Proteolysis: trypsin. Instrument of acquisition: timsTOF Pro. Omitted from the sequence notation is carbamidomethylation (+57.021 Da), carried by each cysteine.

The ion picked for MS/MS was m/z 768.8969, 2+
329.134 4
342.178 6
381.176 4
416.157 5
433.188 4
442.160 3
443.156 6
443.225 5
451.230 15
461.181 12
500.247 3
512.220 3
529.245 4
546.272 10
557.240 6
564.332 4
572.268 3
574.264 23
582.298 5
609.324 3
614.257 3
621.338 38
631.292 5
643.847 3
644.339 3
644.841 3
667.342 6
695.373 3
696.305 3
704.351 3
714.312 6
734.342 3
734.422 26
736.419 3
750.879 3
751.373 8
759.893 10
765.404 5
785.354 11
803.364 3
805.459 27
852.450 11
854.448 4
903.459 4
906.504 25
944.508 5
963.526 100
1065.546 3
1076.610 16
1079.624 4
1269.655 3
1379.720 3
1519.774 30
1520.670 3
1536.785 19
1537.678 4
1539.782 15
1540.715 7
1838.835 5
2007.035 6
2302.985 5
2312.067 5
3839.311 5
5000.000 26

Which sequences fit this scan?
MTNNLGTALGIEFR
Posterior probability: 99%

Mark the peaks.
internal-NNL at 342.178, a4 at 433.188, internal-TNNL at 443.225, y3 at 451.230, b4 at 461.181, a5 at 546.272, b5-NH3 at 557.240, b5 at 574.264, b6-NH3 at 614.257, y5 at 621.338, b6 at 631.292, y12-H2O²⁺ at 643.847, y12-NH3²⁺ at 644.339, y12-NH3²⁺ isotope at 644.841, y6 at 734.422, prec-H2O²⁺ at 759.893, b8-H2O at 785.354, b8 at 803.364, y7 at 805.459, y8 at 906.504, y9 at 963.526, y10 at 1076.610, prec at 1536.785

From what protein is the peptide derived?
FACT complex subunit (IZO911_LOCUS2895, A0A813N2S2, Adineta steineri), residues 355 to 368; number of other genes with the same peptide: 7.

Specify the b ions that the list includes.
b4, b5, b6 and b8.